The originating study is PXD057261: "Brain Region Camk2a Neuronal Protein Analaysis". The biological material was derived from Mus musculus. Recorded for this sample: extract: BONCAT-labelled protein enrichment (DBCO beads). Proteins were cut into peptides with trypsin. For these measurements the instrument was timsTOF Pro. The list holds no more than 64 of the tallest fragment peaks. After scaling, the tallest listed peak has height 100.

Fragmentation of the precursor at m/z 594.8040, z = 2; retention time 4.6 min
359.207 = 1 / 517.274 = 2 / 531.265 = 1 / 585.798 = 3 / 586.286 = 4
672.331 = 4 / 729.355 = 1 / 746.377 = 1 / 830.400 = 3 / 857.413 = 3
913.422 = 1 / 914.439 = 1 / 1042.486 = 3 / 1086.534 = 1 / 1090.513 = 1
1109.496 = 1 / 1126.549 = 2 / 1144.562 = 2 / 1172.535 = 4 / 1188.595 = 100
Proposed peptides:
* TTRPTDGQGQK | 0.99
Modified residues: none | Chemical formula: C47H81N17O19 | Theoretical neutral mass: 1187.5895 Da | Precursor mass error: +3.3 ppm | Matched intensity: 89% | Backbone bonds with an ion: 6 of 10 | Order not fixed by the main ion series: T1-R3, P4-D6
Explained peaks: {"517.274": "y5", "830.400": "y8", "359.207": "b3", "672.331": "b6", "729.355": "b7", "857.413": "b8", "914.439": "b9", "1042.486": "b10", "585.798": "precursor-H2O++", "586.286": "precursor-NH3++", "1188.595": "precursor"}